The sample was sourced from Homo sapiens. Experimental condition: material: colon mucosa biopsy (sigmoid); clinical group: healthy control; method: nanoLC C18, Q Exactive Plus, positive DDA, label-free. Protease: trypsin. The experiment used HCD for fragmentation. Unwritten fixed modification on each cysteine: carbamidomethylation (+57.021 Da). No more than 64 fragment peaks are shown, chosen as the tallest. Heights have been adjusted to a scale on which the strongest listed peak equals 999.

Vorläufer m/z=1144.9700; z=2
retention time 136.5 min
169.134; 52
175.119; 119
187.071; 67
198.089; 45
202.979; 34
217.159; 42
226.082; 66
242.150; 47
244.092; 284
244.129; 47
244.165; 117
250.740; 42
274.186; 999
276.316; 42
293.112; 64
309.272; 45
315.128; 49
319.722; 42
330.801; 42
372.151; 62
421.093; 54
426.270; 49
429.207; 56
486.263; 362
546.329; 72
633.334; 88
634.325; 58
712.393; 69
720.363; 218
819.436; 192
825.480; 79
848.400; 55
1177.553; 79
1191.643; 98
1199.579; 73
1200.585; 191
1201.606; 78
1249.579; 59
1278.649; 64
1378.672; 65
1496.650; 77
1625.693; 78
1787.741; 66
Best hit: DQAGEYECSAENDVSFPDVR isolated at M+1
Certainty: 50%
Could also be: DQAGEYECSAEN[Deamidated]DVSFPDVR 40%
The 1 Da shift has two readings: isotope or deamidation.
From protein: Neuronal growth regulator 1 (NEGR1, Q7Z3B1); Protein positions: 196-215; Neutral mass: 2287.925 Da (M+1 peak)
Assigned peaks (top candidate):
169.134; 52 (unassigned)
175.119; 119 (y1)
187.071; 67 (internal GE)
198.089; 45 (unassigned)
202.979; 34 (unassigned)
217.159; 42 (unassigned)
226.082; 66 (b2-H2O)
242.150; 47 (unassigned)
244.092; 284 (b2)
244.129; 47 (unassigned)
244.165; 117 (unassigned)
250.740; 42 (unassigned)
274.186; 999 (y2)
276.316; 42 (unassigned)
293.112; 64 (internal EY)
309.272; 45 (unassigned)
315.128; 49 (b3)
319.722; 42 (unassigned)
330.801; 42 (unassigned)
372.151; 62 (b4)
421.093; 54 (unassigned)
426.270; 49 (unassigned)
429.207; 56 (unassigned)
486.263; 362 (y4)
546.329; 72 (unassigned)
633.334; 88 (y5)
634.325; 58 (unassigned)
712.393; 69 (unassigned)
720.363; 218 (y6)
819.436; 192 (y7)
825.480; 79 (unassigned)
848.400; 55 (unassigned)
1177.553; 79 (y10)
1191.643; 98 (unassigned)
1199.579; 73 (unassigned)
1200.585; 191 (unassigned)
1201.606; 78 (unassigned)
1249.579; 59 (unassigned)
1278.649; 64 (unassigned)
1378.672; 65 (unassigned)
1496.650; 77 (unassigned)
1625.693; 78 (unassigned)
1787.741; 66 (y15)